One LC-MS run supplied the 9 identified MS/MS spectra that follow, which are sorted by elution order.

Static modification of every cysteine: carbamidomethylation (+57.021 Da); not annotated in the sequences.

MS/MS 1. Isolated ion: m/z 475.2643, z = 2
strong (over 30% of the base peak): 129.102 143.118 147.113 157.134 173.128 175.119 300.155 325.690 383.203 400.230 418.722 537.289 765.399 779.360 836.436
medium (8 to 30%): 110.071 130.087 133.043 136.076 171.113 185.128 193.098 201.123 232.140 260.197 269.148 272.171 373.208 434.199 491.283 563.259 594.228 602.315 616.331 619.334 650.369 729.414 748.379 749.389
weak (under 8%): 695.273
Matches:
1. IADLHQPR, very high
Chemical formula: C41H68N14O12
Calculated mass: 948.5141 Da
Observed mass: 948.514 Da
Assignments:
110.071,imm. H
157.134,a2+
175.119,y1+
185.128,b2+
269.148,y4++
272.171,y2+
300.155,b3+
325.690,y5++
383.203,y6++
400.230,y3+
418.722,y7++
537.289,y4+
650.369,y5+
748.379,y6-NH3+
765.399,y6+
836.436,y7+

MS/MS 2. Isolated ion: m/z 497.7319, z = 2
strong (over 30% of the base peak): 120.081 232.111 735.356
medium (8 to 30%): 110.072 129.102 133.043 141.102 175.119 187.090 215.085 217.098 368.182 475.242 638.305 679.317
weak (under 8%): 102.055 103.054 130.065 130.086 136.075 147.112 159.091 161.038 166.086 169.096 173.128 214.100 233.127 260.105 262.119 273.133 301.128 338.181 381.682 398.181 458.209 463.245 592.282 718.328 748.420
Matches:
1. CVPYHYR, very high
Chemical formula: C45H63N13O11S
Calculated mass: 993.4491 Da
Observed mass: 993.449 Da
Assignments:
110.072,imm. H
133.043,a1+
136.075,imm. Y
175.119,y1+
232.111,a2+
260.105,b2+
273.133,int YH-CO
301.128,int YH
338.181,y2+
368.182,y5++
398.181,int PYH
458.209,y3-NH3+
475.242,y3+
638.305,y4+
718.328,y5-NH3+
735.356,y5+

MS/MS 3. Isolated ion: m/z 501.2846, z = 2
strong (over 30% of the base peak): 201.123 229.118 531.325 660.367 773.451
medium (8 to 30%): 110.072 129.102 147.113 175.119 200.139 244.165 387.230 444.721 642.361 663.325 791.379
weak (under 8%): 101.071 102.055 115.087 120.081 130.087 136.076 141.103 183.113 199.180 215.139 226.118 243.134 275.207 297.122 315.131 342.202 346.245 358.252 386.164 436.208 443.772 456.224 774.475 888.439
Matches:
1. DLLEGQAKK, very high
Chemical formula: C43H76N12O15
Calculated mass: 1000.5553 Da
Observed mass: 1000.555 Da
Assignments:
101.071,imm. Q
102.055,imm. E
129.102,y1-H2O+
130.087,y1-NH3+
147.113,y1+
200.139,int AK
201.123,a2+
215.139,int LE-CO
229.118,b2+
243.134,int LE
275.207,y2+
315.131,int EGQ
342.202,b3+
346.245,y3+
386.164,int EGQA
387.230,y7++
443.772,y8++
531.325,y5+
642.361,y6-H2O+
660.367,y6+
773.451,y7+

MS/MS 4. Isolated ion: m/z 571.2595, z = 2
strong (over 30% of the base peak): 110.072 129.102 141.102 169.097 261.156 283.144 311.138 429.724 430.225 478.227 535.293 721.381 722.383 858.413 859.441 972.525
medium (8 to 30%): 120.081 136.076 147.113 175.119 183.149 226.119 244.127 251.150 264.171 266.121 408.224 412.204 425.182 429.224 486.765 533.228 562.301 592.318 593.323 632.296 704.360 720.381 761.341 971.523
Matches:
1. EGPPEVNEDR, high
Chemical formula: C46H72N14O20
Calculated mass: 1140.5047 Da
Observed mass: 1140.504 Da
Assignments:
175.119,y1+
478.227,y8++
533.228,y4+
632.296,y5+
761.341,y6+

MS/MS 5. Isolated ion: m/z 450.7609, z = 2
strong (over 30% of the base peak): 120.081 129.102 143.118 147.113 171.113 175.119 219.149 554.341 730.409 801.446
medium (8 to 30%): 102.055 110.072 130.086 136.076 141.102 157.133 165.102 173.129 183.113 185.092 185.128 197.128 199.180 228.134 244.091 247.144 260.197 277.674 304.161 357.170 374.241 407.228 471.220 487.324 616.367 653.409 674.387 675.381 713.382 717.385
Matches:
1. VANELNIK, very high
Chemical formula: C39H69N11O13
Calculated mass: 899.5076 Da
Observed mass: 899.507 Da
Assignments:
102.055,imm. E
129.102,y1-H2O+
130.086,y1-NH3+
143.118,a2+
147.113,y1+
171.113,b2+
260.197,y2+
374.241,y3+
471.220,int NELN
487.324,y4+
616.367,y5+
713.382,y6-NH3+
730.409,y6+
801.446,y7+

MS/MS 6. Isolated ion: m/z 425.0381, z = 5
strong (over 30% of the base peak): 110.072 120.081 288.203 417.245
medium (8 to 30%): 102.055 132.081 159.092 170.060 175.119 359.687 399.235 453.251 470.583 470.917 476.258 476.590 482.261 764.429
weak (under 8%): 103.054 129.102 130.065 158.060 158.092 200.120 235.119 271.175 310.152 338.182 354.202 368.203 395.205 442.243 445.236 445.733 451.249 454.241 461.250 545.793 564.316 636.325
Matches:
1. WSKPHVATLSLHSLFELR, very high
Chemical formula: C99H153N27O25
Calculated mass: 2120.1531 Da
Observed mass: 2120.154 Da
Assignments:
102.055,imm. E
110.072,imm. H
120.081,imm. F
158.092,y1-NH3+
159.092,imm. W
175.119,y1+
200.120,y3-H2O++
235.119,int PH
271.175,y2-NH3+
288.203,y2+
310.152,b5-NH3++
338.182,int SLH
359.687,b6-NH3++
368.203,b6++
395.205,b7-NH3++
399.235,y3-H2O+
417.245,y3+
442.243,y7-H2O++
445.236,b8-H2O++
445.733,b8-NH3++
451.249,y7++
453.251,b12+++
454.241,b8++
482.261,b13+++
564.316,y4+
636.325,b5+
764.429,y6+

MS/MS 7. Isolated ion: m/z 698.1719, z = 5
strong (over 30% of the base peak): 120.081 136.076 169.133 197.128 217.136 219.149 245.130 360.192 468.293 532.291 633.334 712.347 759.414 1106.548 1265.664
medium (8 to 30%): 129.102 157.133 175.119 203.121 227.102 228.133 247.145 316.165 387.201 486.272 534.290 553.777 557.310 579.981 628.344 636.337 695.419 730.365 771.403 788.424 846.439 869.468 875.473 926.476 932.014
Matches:
1. MLVQDKTEVLNYTTIPVYLPEITIGAHQGSR, high
Chemical formula: C156H252N40O48S
Calculated mass: 3485.8228 Da
Observed mass: 3485.823 Da
Assignments:
136.076,imm. Y
175.119,y1+
217.136,a2+
245.130,b2+
360.192,int PVY
579.981,y16+++
633.334,y12++
636.337,b11++
712.347,y7+
771.403,y14++
869.468,y16++
926.476,y9+
1265.664,y12+

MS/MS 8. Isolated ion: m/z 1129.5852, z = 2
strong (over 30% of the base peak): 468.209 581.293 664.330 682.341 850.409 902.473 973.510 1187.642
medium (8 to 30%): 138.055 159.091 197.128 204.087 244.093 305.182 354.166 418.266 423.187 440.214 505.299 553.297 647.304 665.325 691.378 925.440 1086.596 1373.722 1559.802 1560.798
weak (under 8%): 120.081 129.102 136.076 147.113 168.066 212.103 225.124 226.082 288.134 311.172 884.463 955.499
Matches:
1. QIENLTWWTLAPNWSLGTK, very high
Chemical formula: C106H156N26O29
Calculated mass: 2257.1532 Da
Observed mass: 2257.156 Da
Assignments:
129.102,y1-H2O+
147.113,y1+
159.091,imm. W
212.103,int PN
225.124,b2-NH3+
226.082,int EN-H2O
244.093,int EN
288.134,int TW
305.182,y3+
354.166,b3-NH3+
418.266,y4+
468.209,b4-NH3+
505.299,y5+
581.293,b5-NH3+
682.341,b6-NH3+
691.378,y6+
884.463,y8-H2O+
902.473,y8+
955.499,y9-H2O+
973.510,y9+
1086.596,y10+
1187.642,y11+
1373.722,y12+
1559.802,y13+
1560.798,y13+ isotope

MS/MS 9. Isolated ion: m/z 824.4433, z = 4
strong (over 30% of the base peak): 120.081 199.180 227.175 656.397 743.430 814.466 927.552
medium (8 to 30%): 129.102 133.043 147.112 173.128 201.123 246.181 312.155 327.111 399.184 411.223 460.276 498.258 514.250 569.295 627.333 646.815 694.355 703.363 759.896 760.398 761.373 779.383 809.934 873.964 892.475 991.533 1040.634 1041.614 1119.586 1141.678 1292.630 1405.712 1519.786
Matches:
1. ILADDVPCHLLSALVAGFCTTLLASPVDVVK, high
Chemical formula: C148H244N36O44S2
Calculated mass: 3293.7404 Da
Observed mass: 3293.744 Da
Assignments:
120.081,imm. F
129.102,y1-H2O+
133.043,imm. C(cam)
147.112,y1+
173.128,y3++
199.180,a2+
201.123,int LS
227.175,b2+
246.181,y2+
312.155,int DVP
399.184,int SPVD
411.223,int PVDV
460.276,y4+
627.333,b6+
656.397,y6+
694.355,b13-H2O++
703.363,b13++
743.430,y7+
759.896,b14++
760.398,b14++ isotope
814.466,y8+
927.552,y9+
1040.634,y10+
1141.678,y11+
1405.712,b13+

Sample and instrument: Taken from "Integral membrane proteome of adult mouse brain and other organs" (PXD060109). Sampled organism(s): Mus musculus. Recorded for this sample: genotype: wild type; material: kidney; extract: integral membrane fraction (carbonate-extracted); time: adult. Proteins were proteolysed with trypsin.